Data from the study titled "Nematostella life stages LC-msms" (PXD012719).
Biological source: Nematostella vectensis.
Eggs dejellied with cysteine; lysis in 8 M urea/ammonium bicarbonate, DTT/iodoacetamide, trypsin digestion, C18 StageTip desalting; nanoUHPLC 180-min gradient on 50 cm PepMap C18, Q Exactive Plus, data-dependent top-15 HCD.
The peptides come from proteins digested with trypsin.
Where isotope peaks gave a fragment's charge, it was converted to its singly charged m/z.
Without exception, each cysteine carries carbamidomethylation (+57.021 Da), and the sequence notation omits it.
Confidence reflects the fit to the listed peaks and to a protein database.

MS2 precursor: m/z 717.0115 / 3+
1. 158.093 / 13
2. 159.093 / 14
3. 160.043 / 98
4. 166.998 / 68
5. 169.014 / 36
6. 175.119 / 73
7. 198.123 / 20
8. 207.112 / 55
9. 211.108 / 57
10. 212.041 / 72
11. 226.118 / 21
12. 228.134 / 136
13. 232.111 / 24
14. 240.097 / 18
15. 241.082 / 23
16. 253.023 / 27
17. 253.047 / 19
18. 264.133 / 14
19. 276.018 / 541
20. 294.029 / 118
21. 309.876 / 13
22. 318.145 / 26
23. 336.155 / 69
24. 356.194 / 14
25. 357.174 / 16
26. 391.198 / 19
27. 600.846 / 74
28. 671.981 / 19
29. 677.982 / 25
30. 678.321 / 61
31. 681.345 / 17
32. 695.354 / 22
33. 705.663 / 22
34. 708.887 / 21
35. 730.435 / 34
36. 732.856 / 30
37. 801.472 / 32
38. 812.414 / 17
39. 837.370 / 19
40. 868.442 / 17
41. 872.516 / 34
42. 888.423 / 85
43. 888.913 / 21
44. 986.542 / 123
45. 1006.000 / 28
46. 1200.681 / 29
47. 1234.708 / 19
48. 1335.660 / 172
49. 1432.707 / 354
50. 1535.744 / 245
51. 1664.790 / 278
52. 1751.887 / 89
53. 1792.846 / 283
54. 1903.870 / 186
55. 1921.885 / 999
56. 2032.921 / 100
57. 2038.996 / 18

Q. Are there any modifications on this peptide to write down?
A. Nope.

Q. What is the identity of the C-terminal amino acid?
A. That is arginine (R).

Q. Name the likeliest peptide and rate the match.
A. VQEQEAETQRLQEEFER
Posterior probability: 99%
Alternative assignments: nothing close

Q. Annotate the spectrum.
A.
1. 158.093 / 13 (y(1)-NH3)
2. 159.093 / 14 (?)
3. 160.043 / 98 (?)
4. 166.998 / 68 (?)
5. 169.014 / 36 (?)
6. 175.119 / 73 (y(1))
7. 198.123 / 20 (?)
8. 207.112 / 55 (?)
9. 211.108 / 57 (b(2)-NH3)
10. 212.041 / 72 (?)
11. 226.118 / 21 (y(3)++)
12. 228.134 / 136 (b(2))
13. 232.111 / 24 (?)
14. 240.097 / 18 (?)
15. 241.082 / 23 (?)
16. 253.023 / 27 (?)
17. 253.047 / 19 (?)
18. 264.133 / 14 (?)
19. 276.018 / 541 (?)
20. 294.029 / 118 (?)
21. 309.876 / 13 (?)
22. 318.145 / 26 (?)
23. 336.155 / 69 (?)
24. 356.194 / 14 (?)
25. 357.174 / 16 (b(3))
26. 391.198 / 19 (?)
27. 600.846 / 74 (?)
28. 671.981 / 19 (?)
29. 677.982 / 25 (?)
30. 678.321 / 61 (?)
31. 681.345 / 17 (?)
32. 695.354 / 22 (?)
33. 705.663 / 22 (?)
34. 708.887 / 21 (?)
35. 730.435 / 34 (?)
36. 732.856 / 30 (y(11)++)
37. 801.472 / 32 (?)
38. 812.414 / 17 (?)
39. 837.370 / 19 (y(6))
40. 868.442 / 17 (?)
41. 872.516 / 34 (?)
42. 888.423 / 85 (?)
43. 888.913 / 21 (?)
44. 986.542 / 123 (?)
45. 1006.000 / 28 (?)
46. 1200.681 / 29 (?)
47. 1234.708 / 19 (?)
48. 1335.660 / 172 (y(10))
49. 1432.707 / 354 (?)
50. 1535.744 / 245 (y(12))
51. 1664.790 / 278 (y(13))
52. 1751.887 / 89 (?)
53. 1792.846 / 283 (y(14))
54. 1903.870 / 186 (y(15)-H2O)
55. 1921.885 / 999 (y(15))
56. 2032.921 / 100 (y(16)-NH3)
57. 2038.996 / 18 (?)

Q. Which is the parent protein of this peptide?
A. FERM domain-containing protein (NEMVEDRAFT_v1g247943, A7SXF9), residues 388 to 404.

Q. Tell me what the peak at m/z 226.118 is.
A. m/z 226.118: y(3)++, the last 3 residues (FER), charge 2+.